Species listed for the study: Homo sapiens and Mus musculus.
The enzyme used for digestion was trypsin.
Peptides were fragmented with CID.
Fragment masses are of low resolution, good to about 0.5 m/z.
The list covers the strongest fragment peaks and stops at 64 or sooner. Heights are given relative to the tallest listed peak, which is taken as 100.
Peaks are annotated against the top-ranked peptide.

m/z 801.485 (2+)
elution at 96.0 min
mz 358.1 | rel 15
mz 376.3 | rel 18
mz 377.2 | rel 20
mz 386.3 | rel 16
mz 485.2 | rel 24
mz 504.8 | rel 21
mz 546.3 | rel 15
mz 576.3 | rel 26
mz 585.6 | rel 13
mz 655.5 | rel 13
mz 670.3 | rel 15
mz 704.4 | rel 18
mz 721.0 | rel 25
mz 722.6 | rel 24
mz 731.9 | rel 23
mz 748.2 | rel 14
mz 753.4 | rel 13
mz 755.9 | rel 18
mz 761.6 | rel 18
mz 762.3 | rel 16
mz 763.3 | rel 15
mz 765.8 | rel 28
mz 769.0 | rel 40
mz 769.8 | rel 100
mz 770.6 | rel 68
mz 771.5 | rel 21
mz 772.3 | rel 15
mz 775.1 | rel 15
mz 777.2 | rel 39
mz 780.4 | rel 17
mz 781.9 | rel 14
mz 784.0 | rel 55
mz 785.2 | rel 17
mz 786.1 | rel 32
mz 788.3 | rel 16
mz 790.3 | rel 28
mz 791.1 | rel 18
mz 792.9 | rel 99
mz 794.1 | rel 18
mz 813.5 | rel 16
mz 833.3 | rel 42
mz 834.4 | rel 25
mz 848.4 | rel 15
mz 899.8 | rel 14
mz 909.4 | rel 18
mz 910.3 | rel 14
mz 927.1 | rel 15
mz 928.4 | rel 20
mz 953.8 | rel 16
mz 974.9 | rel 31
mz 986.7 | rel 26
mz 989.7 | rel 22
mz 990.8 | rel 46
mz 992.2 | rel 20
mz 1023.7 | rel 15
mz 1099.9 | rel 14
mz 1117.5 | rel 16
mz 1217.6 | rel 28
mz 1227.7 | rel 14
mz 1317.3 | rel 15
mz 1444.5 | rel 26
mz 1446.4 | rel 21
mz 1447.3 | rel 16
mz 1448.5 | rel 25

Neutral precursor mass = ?
It is 1600.955 Da, since (m/z − 1.00728) × 2 gives that value.

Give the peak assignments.
376.3 = y1, 576.3 = y3, 762.3 = y5, 833.3 = y6, 989.7 = y8, 1117.5 = y9, 386.3 = b2, 485.2 = b3, 670.3 = b5, 909.4 = b8-H2O, 358.1 = a2 or y1-H2O, 834.4 = y6 13C

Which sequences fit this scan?
[TMT6plex]-GVVQGVASVAEK[TMT6plex]
Confidence: high

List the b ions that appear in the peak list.
b2, b3 and b5.

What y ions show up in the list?
y1, y3, y5, y6, y8 and y9.

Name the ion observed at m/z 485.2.
It is b3 at m/z 485.2: the first 3 residues (GVV), charge 1+.

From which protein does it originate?
Beta-synuclein (SNCB, Q16143, Homo sapiens), residues 47 to 58 (shared; other genes: 1).